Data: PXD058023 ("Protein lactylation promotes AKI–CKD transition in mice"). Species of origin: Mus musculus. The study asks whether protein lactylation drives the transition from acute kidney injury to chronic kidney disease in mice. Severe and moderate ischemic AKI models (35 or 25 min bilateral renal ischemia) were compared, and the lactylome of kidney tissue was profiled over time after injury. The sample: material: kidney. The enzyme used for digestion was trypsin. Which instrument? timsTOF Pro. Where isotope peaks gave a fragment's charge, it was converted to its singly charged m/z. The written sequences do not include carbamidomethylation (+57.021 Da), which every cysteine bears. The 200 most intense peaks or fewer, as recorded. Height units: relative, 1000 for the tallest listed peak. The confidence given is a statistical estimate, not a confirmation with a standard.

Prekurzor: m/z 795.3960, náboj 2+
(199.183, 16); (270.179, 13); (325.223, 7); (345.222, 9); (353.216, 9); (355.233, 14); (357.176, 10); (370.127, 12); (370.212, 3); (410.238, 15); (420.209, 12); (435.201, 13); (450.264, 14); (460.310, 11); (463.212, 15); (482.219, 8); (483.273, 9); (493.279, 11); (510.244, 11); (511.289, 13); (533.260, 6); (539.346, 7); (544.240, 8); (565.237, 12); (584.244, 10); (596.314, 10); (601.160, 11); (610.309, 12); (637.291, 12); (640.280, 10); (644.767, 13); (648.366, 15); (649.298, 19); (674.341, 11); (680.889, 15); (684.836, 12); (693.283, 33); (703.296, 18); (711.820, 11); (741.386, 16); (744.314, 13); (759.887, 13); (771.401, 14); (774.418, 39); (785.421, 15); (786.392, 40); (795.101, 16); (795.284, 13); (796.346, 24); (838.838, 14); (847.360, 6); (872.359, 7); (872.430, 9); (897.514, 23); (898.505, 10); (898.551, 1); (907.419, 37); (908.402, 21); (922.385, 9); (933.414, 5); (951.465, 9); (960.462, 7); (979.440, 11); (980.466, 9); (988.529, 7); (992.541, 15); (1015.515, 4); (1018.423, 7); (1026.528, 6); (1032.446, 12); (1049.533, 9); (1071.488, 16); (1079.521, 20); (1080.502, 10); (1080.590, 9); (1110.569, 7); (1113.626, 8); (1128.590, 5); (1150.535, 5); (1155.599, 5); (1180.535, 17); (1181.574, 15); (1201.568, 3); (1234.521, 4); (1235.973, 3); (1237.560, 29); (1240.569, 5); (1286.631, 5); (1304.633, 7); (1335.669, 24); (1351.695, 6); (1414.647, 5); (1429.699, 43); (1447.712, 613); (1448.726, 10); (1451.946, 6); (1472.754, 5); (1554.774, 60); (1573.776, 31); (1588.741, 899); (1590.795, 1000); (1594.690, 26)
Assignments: 325.223 a4; 353.216 b4; 410.238 b5; 435.201 y3; 493.279 b6-H2O; 511.289 b6; 693.283 y5; 759.887 y13 2+; 786.392 p-H2O 2+; 897.514 b9; 907.419 y6; 960.462 y7-H2O; 1026.528 b10; 1079.521 y8; 1155.599 b11; 1180.535 y9; 1237.560 y10; 1286.631 b12; 1429.699 y12-H2O; 1447.712 y12; 1448.726 y12 13C
Top hit: AAPLGTTAK(+86.04)EEMER (prob. 90%)
Elemental formula: C66H112N18O25S
Monoisotopic mass: 1588.7767 Da
Error: +0.5 ppm
Explained intensity: 25%
Backbone bonds with an ion: 10 of 13
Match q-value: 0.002
Source protein: Succinate dehydrogenase cytochrome b560 subunit, mitochondrial (Sdhc, Q9CZB0)
Location: 27-40
Cleavage: one end was not made by the enzyme
Order taken from the database: P3-L4, T7-A8, E13-R14